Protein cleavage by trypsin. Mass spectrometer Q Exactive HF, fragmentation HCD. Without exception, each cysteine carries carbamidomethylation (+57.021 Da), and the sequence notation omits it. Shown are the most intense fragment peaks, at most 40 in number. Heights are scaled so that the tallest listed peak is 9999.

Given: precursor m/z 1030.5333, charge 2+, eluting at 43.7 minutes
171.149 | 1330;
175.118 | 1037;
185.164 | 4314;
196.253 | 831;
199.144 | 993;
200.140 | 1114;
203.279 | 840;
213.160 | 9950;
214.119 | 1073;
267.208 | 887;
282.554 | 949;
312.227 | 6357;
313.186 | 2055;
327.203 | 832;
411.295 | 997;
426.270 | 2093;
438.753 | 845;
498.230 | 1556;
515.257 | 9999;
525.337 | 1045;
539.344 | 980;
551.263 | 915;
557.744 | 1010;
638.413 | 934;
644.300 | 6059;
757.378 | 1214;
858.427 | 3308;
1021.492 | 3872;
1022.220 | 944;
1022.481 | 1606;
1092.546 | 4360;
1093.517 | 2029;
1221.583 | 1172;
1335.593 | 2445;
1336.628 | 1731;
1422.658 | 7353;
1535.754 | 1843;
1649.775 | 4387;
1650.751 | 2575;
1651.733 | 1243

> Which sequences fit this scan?
* VIVVNLSNEAYTIEPNER, 0.99

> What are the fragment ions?
171.149	VV-CO internal
175.118	y1+
185.164	a2+
199.144	VV internal
213.160	b2+
214.119	VN internal
312.227	b3+
313.186	VVN internal
327.203	VNL internal
411.295	b4+
426.270	IVVN internal
498.230	y4-NH3+
515.257	y4+
525.337	b5+
638.413	b6+
644.300	y5+
757.378	y6+
858.427	y7+
1021.492	y8+
1092.546	y9+
1221.583	y10+
1335.593	y11+
1422.658	y12+
1535.754	y13+
1649.775	y14+

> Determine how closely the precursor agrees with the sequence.
A theoretical m/z of 1030.5366 puts the error at -3.2 ppm.